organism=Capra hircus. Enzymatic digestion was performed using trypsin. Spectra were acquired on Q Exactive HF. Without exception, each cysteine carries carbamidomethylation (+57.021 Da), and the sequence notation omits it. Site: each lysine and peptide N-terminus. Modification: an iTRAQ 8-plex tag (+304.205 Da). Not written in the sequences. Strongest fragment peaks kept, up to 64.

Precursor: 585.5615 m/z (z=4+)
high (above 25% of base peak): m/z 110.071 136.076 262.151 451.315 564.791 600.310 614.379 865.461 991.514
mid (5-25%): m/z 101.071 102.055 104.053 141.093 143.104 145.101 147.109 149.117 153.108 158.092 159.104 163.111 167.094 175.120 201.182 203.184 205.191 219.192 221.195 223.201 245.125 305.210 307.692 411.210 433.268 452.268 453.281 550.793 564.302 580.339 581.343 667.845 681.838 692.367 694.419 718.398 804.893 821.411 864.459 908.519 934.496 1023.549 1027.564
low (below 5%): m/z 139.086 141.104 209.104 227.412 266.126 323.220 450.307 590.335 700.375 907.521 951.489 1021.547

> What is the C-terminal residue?
The residue is lysine (K).

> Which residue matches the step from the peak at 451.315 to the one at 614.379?
A gap of 163.064 fits tyrosine (Y), residue mass 163.063.

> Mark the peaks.
451.315 y1 +K | 614.379 y2 +Y | 307.692 y2^2 | 433.268 b1 +Q | 564.302 b2 +M | 692.367 b3 +Q | 821.411 b4 +E | 934.496 b5 +I | 991.514 b6 +G | 564.791 b7^2 +H | 600.310 b8^2 +A | 681.838 b9^2 +Y | 804.893 b11-H2O^2 | 209.104 int. HA | 266.126 int. GHA | 101.071 Imm-Q | 102.055 Imm-E | 104.053 Imm-M | 110.071 Imm-H | 136.076 Imm-Y | 305.210 intact tag

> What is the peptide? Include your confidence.
QMQEIGHAYYTVYK (99%)

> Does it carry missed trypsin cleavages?
Count: 0.

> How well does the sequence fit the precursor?
The mass error is -3.1 ppm, as the calculated m/z is 585.5633.

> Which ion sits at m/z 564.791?
m/z 564.791 is assigned as b7^2, that is, the first 7 residues (QMQEIGH), charge 2+.

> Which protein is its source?
Annexin (ANXA3, A0A8C2NM08), residues 151 to 164.